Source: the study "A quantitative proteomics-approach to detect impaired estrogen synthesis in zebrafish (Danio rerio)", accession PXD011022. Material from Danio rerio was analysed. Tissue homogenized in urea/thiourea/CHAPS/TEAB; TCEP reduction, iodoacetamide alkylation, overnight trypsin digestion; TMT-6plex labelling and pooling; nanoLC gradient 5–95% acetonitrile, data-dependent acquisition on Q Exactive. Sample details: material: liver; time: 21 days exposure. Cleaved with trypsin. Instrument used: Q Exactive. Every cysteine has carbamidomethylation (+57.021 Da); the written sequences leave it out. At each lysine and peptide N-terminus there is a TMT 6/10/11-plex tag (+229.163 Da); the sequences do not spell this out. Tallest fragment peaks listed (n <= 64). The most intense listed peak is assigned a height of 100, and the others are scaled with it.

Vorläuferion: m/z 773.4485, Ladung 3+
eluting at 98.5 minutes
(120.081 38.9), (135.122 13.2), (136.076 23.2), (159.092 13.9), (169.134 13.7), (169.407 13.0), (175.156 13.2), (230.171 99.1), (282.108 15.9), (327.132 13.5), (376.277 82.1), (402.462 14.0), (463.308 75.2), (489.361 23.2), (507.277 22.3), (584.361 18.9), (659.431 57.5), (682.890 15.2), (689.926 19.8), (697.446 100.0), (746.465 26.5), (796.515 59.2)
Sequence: LPSGLVVASLENYSPVSK (prob. 90%)
PTMs: only the fixed ones
Error: -2.7 ppm
Intensity explained: 70%
Bonds covered: 7 of 17
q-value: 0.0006
Protein's organism: Danio rerio
Residues whose order the peaks leave open: L1-G4, V7-Y13, P15-V16
Ion assignments:
Imm-Y 136.076
tag ion 230.171
y1 376.277
y2 463.308
b4 584.361
y4 659.431
b5 697.446
y5 746.465
b6 796.515